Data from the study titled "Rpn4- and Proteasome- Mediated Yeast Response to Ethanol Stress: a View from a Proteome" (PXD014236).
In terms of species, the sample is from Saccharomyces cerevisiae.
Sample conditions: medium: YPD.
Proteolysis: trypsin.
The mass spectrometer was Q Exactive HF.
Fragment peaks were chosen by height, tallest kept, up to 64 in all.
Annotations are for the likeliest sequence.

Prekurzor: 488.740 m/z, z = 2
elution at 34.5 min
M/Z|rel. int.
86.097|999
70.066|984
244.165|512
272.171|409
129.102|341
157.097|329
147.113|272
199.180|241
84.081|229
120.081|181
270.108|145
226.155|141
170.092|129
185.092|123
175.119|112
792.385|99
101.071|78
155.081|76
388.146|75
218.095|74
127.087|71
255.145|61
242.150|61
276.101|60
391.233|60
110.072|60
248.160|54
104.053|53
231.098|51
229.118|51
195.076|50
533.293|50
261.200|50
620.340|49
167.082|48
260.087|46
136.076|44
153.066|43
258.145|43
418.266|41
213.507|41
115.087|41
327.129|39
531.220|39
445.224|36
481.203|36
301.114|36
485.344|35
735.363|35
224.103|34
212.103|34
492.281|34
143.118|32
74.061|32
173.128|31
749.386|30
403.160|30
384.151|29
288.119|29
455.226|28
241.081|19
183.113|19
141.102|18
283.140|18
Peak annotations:
147.113  y1
244.165  y2
391.233  y3
492.281  y4
620.340  y6
735.363  y7
792.385  y8
445.224  y9²⁺
185.092  b2
129.102  y1-H2O
226.155  y2-H2O
167.082  b2-H2O
224.103  b3-H2O
157.097  a2
270.108  internal PGD
301.114  internal GDGA
327.129  internal PGDG
70.066  immonium P
74.061  immonium T
84.081  immonium K-NH3
120.081  immonium F
First choice: SPGDGATFPK
Match confidence: confident
PTMs: none
Matched intensity: 51%
Cleavages seen: 8 of 9
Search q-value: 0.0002
Protein match: FK506-binding protein 1 (FPR1, P20081)
Position in protein: 15-24